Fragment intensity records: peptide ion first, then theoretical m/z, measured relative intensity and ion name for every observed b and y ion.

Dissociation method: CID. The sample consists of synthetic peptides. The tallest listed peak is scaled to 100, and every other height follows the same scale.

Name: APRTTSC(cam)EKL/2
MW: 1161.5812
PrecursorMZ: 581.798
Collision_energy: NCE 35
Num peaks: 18
260.197 10 y_2
325.198 4 b_3
387.682 1 b_7++
389.239 3 y_3
426.246 2 b_4
452.203 7 b_8++
516.251 28 b_9++
527.294 9 b_5
546.279 4 y_9++
549.270 4 y_4
614.326 10 b_6
636.302 2 y_5
737.350 1 y_6
774.356 22 b_7
838.398 3 y_7
903.399 100 b_8
994.499 1 y_8
1031.494 3 b_9

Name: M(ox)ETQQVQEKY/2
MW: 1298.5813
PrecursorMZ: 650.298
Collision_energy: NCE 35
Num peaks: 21
182.081 1 y_1
277.085 32 b_2
310.176 41 y_2
378.133 16 b_3
439.219 46 y_3
461.735 2 y_7++
506.192 16 b_4
512.259 5 y_8++
559.761 15 b_9++
567.277 100 y_4
576.780 1 y_9++
634.250 33 b_5
666.346 41 y_5
733.319 98 b_6
794.404 37 y_6
861.377 48 b_7
922.463 28 y_7
990.420 80 b_8
1023.511 60 y_8
1118.515 3 b_9
1152.553 3 y_9

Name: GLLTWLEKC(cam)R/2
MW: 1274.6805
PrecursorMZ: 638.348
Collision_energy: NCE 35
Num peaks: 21
171.113 1 b_2
284.197 9 b_3
335.150 24 y_2
353.189 2 y_5++
385.245 12 b_4
446.229 27 y_6++
463.245 51 y_3
471.276 1 b_8++
496.753 83 y_7++
551.292 1 b_9++
553.295 91 y_8++
571.324 8 b_5
592.287 76 y_4
684.408 5 b_6
705.371 100 y_5
813.451 8 b_7
891.451 85 y_6
941.545 2 b_8
992.498 62 y_7
1101.576 6 b_9
1105.582 9 y_8

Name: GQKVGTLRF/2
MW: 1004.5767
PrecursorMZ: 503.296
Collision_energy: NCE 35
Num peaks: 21
166.086 1 y_1
186.087 8 b_2
207.129 1 b_4++
286.164 1 b_6++
297.174 6 y_5++
314.182 10 b_3
322.187 3 y_2
346.708 1 y_6++
410.756 64 y_7++
413.251 42 b_4
420.756 17 b_8++
435.271 5 y_3
470.272 3 b_5
474.785 1 y_8++
536.319 8 y_4
571.320 1 b_6
593.341 100 y_5
684.404 1 b_7
692.409 83 y_6
820.504 20 y_7
840.505 3 b_8

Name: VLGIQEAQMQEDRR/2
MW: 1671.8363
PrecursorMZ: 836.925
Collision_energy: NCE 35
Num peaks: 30
270.181 15 b_3
331.220 100 y_2
383.265 9 b_4
446.247 12 y_3
481.727 3 y_7++
511.324 8 b_5
517.246 38 y_8++
575.290 3 y_4
581.767 13 y_9++
640.366 13 b_6
645.796 12 y_10++
702.338 13 y_11++
703.348 13 y_5
711.404 21 b_7
730.849 58 y_12++
749.870 3 b_13++
787.391 24 y_13++
839.462 8 b_8
962.447 4 y_7
970.503 24 b_9
1033.484 27 y_8
1098.561 12 b_10
1162.527 4 y_9
1227.604 13 b_11
1290.586 4 y_10
1342.631 73 b_12
1403.670 1 y_11
1460.691 2 y_12
1498.732 28 b_13
1573.775 1 y_13

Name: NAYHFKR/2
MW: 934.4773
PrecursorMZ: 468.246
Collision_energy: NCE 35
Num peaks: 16
175.119 11 y_1
186.087 4 b_2
294.174 6 y_4++
303.214 5 y_2
317.143 1 b_5++
349.151 11 b_3
375.706 14 y_5++
381.190 2 b_6++
411.224 16 y_6++
450.282 100 y_3
486.210 12 b_4
587.341 32 y_4
633.278 6 b_5
750.405 13 y_5
761.373 6 b_6
821.442 2 y_6

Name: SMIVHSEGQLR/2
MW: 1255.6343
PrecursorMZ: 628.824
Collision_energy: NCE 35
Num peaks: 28
175.119 1 y_1
219.080 15 b_2
284.649 1 b_5++
288.203 2 y_2
328.165 1 b_6++
332.164 23 b_3
345.182 1 y_6++
392.687 1 b_7++
413.712 38 y_7++
416.262 2 y_3
421.197 1 b_8++
431.232 6 b_4
463.246 28 y_8++
473.283 18 y_4
485.227 1 b_9++
519.788 31 y_9++
568.291 22 b_5
585.308 4 y_10++
602.326 21 y_5
655.323 8 b_6
689.358 89 y_6
784.366 6 b_7
826.417 100 y_7
841.387 1 b_8
925.485 35 y_8
969.446 4 b_9
1038.569 7 y_9
1082.530 4 b_10

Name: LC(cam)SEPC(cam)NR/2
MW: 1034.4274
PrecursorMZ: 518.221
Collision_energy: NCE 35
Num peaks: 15
175.119 4 y_1
274.122 34 b_2
289.162 2 y_2
338.148 1 y_5++
361.154 6 b_3
449.193 2 y_3
461.679 36 y_7++
490.197 30 b_4
546.245 72 y_4
587.249 1 b_5
675.288 15 y_5
747.280 2 b_6
762.320 100 y_6
861.323 3 b_7
922.351 2 y_7

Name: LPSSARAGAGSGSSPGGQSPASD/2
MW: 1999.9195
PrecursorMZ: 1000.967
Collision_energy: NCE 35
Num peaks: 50
292.114 1 y_3
298.176 1 b_3
385.208 1 b_4
389.167 20 y_4
456.245 2 b_5
476.199 14 y_5
478.251 1 b_11++
550.278 1 b_13++
604.257 2 y_6
612.346 12 b_6
642.321 1 b_15++
661.279 3 y_7
683.383 9 b_7
699.342 1 b_17++
718.300 3 y_8
740.405 7 b_8
763.371 3 b_18++
773.348 1 y_18++
806.887 11 b_19++
811.442 24 b_9
815.353 100 y_9
852.383 4 y_20++
855.414 3 b_20++
868.464 10 b_10
890.932 35 b_21++
895.899 6 y_21++
902.385 21 y_10
934.448 36 b_22++
944.425 21 y_22++
955.496 16 b_11
989.417 3 y_11
1012.517 9 b_12
1046.438 8 y_12
1099.549 21 b_13
1133.471 5 y_13
1186.581 92 b_14
1190.492 14 y_14
1261.529 3 y_15
1283.634 2 b_15
1318.551 9 y_16
1340.655 10 b_16
1389.588 9 y_17
1397.677 7 b_17
1525.735 31 b_18
1545.689 7 y_18
1612.767 38 b_19
1616.726 2 y_19
1703.758 2 y_20
1780.857 1 b_21
1790.790 3 y_21

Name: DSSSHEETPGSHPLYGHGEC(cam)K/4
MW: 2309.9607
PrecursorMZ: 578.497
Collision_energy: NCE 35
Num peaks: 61
203.066 3 b_2
247.107 1 y_4++
284.122 1 y_7+++
290.098 1 b_3
307.143 10 y_2
315.637 4 y_5++
322.120 1 b_6++
344.148 2 y_6++
354.168 2 y_9+++
377.130 1 b_4
386.641 2 b_7++
399.854 5 y_10+++
425.679 2 y_7++
436.186 1 y_3
437.165 8 b_8++
447.872 1 y_12+++
450.185 1 b_13+++
480.223 100 y_13+++
482.221 3 y_8++
487.880 1 b_14+++
493.208 14 y_4
513.905 26 y_14+++
514.189 26 b_5
514.202 26 b_10++
530.748 56 y_9++
542.234 1 b_15+++
557.718 2 b_11++
561.241 2 b_16+++
599.277 6 y_10++
606.927 9 b_17+++
625.935 3 b_18+++
626.247 14 b_12++
630.266 3 y_5
643.232 8 b_6
645.620 23 y_17+++
668.949 11 b_19+++
671.304 20 y_12++
674.630 22 y_18+++
674.774 22 b_13++
687.288 4 y_6
719.830 89 y_13++
722.292 7 b_20+++
731.316 2 b_14++
732.652 4 y_20+++
770.354 7 y_14++
772.274 13 b_7
812.847 1 b_15++
834.875 2 y_15++
841.358 11 b_16++
850.351 6 y_7
873.322 21 b_8
899.397 3 y_16++
963.435 1 y_8
967.926 1 y_17++
1011.442 1 y_18++
1027.396 1 b_10
1060.488 5 y_9
1098.474 1 y_20++
1114.428 2 b_11
1197.547 1 y_10
1251.487 1 b_12